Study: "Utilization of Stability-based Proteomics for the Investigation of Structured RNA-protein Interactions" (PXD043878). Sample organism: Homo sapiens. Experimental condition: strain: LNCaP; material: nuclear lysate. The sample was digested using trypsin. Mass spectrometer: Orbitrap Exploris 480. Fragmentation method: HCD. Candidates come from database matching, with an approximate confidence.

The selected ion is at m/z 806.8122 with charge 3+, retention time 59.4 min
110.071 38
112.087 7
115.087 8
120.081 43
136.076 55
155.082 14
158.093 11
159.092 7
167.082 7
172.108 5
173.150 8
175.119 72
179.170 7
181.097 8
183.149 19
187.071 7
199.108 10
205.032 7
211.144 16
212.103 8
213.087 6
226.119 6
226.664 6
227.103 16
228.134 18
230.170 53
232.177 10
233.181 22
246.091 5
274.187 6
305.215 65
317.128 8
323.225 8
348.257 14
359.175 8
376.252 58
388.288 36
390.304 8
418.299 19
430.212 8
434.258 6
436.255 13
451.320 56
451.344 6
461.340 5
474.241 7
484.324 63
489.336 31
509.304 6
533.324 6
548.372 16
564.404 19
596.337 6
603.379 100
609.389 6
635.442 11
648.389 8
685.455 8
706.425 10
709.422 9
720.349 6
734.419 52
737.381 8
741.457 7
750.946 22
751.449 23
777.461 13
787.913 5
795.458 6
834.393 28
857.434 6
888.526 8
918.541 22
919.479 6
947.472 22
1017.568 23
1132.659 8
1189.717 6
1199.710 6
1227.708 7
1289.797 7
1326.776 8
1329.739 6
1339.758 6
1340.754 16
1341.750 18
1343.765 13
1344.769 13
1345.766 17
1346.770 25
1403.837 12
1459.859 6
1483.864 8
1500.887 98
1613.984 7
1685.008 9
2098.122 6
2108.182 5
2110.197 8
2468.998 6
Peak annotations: 175.119 y1, 274.187 y2, 484.324 y4, 1289.797 y8, 1403.837 y10, 1500.887 y11, 750.946 y11^2, 1613.984 y12, 1685.008 y13, 376.252 b1, 489.336 b2, 603.379 b3, 734.419 b4, 918.541 b6, 158.093 y1-17, 596.337 y5-17, 1483.864 y11-17, 348.257 a1, 461.340 a2, 706.425 a4, 212.103 int(PGG), 317.128 int(NMA), 359.175 int(LNM), 430.212 int(LNMA), 709.422 int(K(tmtpro)FE), 741.457 int(PGGPK(tmtpro)), 888.526 int(PGGPK(tmtpro)F), 112.087 imm. R-17, 120.081 imm. F, 305.215 cleaved tag, 751.449 y11^2+i
Ranking:
- (tmtpro)-ALNMAIPGGPK(tmtpro)FEPLVR, firm
PTMs: a TMTpro tag on the N-terminus and a TMTpro tag on K11
Chemical formula: C99[13C]14H186N24[15N]4O27S
Calculated monoisotopic mass: 2417.4114 Da
Matched intensity: 47%
Species: Homo sapiens